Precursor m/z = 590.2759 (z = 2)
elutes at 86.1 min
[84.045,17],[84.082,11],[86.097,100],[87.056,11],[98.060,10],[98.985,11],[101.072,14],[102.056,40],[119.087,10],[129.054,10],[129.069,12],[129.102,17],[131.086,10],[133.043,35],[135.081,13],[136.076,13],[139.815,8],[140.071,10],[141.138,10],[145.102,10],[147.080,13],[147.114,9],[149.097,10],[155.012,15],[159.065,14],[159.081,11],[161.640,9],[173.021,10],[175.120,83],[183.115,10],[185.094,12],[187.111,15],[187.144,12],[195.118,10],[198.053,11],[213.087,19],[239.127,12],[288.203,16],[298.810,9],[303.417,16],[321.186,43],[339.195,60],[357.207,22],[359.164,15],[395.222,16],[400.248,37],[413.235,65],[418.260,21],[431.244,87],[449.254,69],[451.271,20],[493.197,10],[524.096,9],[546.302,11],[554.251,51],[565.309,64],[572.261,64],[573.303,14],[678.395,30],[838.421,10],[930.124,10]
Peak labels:
mz,ion
175.120,y1 +R
288.203,y2 +I
451.271,y3 +Y
565.309,y4 +N
678.395,y5 +L
838.421,y6 +C(+57.02)
213.087,b2 +(-17.03)-QT
84.045,a1
185.094,a2
86.097,immonium L/I
87.056,immonium N
101.072,immonium Q
102.056,immonium E
133.043,immonium C(cam)
136.076,immonium Y
Peptide call: (-17.03)-QTEC(+57.02)LNYIR
Confidence: firm
Modified residues: cyclisation to pyroglutamate on the N-terminus and carbamidomethylation on C4; Calculated monoisotopic mass: 1178.5390 Da; Bond coverage: 7 of 8; Precursor neutral mass: 1178.537 Da; Residues the ladder does not order: Q1-T2

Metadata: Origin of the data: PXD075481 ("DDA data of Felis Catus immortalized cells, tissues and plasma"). The sample derives from Felis catus. Sample details: material: brain tissue; health: healthy. Proteolysis: trypsin. Which instrument and fragmentation? Q Exactive HF and HCD.